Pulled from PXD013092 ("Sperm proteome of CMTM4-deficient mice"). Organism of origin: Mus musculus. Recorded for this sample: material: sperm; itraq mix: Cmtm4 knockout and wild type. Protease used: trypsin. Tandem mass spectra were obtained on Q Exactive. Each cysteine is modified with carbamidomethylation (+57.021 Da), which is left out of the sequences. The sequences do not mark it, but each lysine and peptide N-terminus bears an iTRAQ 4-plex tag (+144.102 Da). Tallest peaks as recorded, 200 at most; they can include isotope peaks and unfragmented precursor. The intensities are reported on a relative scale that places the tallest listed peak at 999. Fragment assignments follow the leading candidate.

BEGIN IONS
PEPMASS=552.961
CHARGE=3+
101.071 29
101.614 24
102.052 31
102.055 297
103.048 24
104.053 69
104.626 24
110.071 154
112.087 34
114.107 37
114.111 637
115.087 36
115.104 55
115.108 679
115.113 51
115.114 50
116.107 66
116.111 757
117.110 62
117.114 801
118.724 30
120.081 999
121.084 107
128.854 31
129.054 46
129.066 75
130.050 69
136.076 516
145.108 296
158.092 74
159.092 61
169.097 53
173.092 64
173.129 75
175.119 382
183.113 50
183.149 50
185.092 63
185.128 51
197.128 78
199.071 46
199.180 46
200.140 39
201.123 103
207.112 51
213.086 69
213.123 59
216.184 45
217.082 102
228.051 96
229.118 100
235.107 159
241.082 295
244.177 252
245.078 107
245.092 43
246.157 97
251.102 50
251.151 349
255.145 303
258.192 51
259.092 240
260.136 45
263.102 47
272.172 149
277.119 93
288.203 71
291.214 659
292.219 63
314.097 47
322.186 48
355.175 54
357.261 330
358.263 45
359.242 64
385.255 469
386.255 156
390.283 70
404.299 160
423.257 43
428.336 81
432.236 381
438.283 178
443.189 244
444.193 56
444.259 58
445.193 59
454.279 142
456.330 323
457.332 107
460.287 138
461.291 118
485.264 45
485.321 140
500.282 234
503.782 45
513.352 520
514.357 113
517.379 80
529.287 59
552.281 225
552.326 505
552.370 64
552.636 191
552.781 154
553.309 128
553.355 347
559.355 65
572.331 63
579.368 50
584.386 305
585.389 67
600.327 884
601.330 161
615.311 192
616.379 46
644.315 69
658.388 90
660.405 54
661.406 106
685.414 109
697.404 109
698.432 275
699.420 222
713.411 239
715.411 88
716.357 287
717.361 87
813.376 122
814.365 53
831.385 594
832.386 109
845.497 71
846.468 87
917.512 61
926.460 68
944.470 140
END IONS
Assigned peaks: 175.119: y(1), 272.172: y(2), 385.255: y(3), 500.282: y(4), 615.311: y(5), 716.357: y(6), 831.385: y(7), 944.470: y(8), 246.157: b(1), 432.236: b(2), 529.287: b(3), 600.327: b(4), 713.411: b(5), 158.092: y(1)-NH3, 255.145: y(2)-NH3, 813.376: y(7)-H2O, 814.365: y(7)-NH3, 926.460: y(8)-H2O, 572.331: a(4), 685.414: a(5), 355.175: internal WPA, 445.193: internal IDTD, 112.087: R-NH3 immonium, 159.092: W immonium, 145.108: cleaved tag, 114.107: reporter, 114.111: reporter, 115.104: reporter, 115.108: reporter, 115.113: reporter, 115.114: reporter, 116.107: reporter, 116.111: reporter, 117.110: reporter, 117.114: reporter, 386.255: y(3) iso1, 601.330: b(4) iso1, 717.361: y(6) iso1, 832.386: y(7) iso1
Top candidate: TWPAIIDTDDLPR
Match confidence: almost certain, 99%
Modified residues: only the fixed ones
Elemental formula: C72[13C]3H117N18[15N]O23
Bonds covered: 12 of 12
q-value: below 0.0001
Taxon: Mus musculus
Precursor neutral mass: 1655.861 Da